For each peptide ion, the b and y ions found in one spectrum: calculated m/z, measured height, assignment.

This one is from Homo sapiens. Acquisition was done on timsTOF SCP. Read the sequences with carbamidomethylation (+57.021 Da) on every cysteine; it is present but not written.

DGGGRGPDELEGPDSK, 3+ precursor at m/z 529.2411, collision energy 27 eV
m/z:234.145; int:35; annotation:y2+ | m/z:356.654; int:56; annotation:b8++ | m/z:421.175; int:29; annotation:b9++ | m/z:443.200; int:29; annotation:b5+ | m/z:446.225; int:56; annotation:y4+ | m/z:477.717; int:50; annotation:b10++ | m/z:500.221; int:35; annotation:b6+ | m/z:503.246; int:100; annotation:y5+ | m/z:542.239; int:5; annotation:b11++ | m/z:572.262; int:46; annotation:y11++
m/z:597.274; int:35; annotation:b7+ | m/z:632.289; int:81; annotation:y6+ | m/z:650.312; int:43; annotation:y12++ | m/z:678.823; int:29; annotation:y13++ | m/z:707.334; int:59; annotation:y14++ | m/z:712.301; int:27; annotation:b8+ | m/z:735.845; int:55; annotation:y15++ | m/z:745.373; int:30; annotation:y7+ | m/z:841.344; int:56; annotation:b9+ | m/z:874.415; int:21; annotation:y8+
m/z:954.428; int:31; annotation:b10+

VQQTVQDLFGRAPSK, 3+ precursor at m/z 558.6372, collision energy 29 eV
m/z:228.134; int:67; annotation:b2+ | m/z:331.198; int:55; annotation:y3+ | m/z:356.193; int:19; annotation:b3+ | m/z:381.716; int:35; annotation:y7++ | m/z:402.235; int:37; annotation:y4+ | m/z:457.241; int:20; annotation:b4+ | m/z:558.336; int:40; annotation:y5+ | m/z:559.801; int:39; annotation:y10++ | m/z:609.336; int:39; annotation:y11++ | m/z:615.357; int:18; annotation:y6+
m/z:659.859; int:33; annotation:y12++ | m/z:672.357; int:24; annotation:b12++ | m/z:723.889; int:100; annotation:y13++ | m/z:762.426; int:40; annotation:y7+ | m/z:787.918; int:10; annotation:y14++ | m/z:875.510; int:26; annotation:y8+ | m/z:990.537; int:15; annotation:y9+ | m/z:1116.568; int:4; annotation:b10+ | m/z:1118.595; int:9; annotation:y10+ | m/z:1440.759; int:4; annotation:b13+

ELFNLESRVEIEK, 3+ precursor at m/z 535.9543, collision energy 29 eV
m/z:389.239; int:88; annotation:y3+ | m/z:430.745; int:68; annotation:y7++ | m/z:495.256; int:92; annotation:b8++ | m/z:495.267; int:100; annotation:y8++ | m/z:518.282; int:46; annotation:y4+ | m/z:544.790; int:64; annotation:b9++ | m/z:551.809; int:72; annotation:y9++ | m/z:608.830; int:85; annotation:y10++ | m/z:609.312; int:80; annotation:b10++ | m/z:617.329; int:61; annotation:b5+
m/z:617.350; int:7; annotation:y5+ | m/z:682.364; int:92; annotation:y11++ | m/z:738.906; int:73; annotation:y12++ | m/z:860.484; int:64; annotation:y7+ | m/z:989.505; int:46; annotation:b8+ | m/z:1088.573; int:48; annotation:b9+ | m/z:1102.610; int:61; annotation:y9+ | m/z:1217.616; int:42; annotation:b10+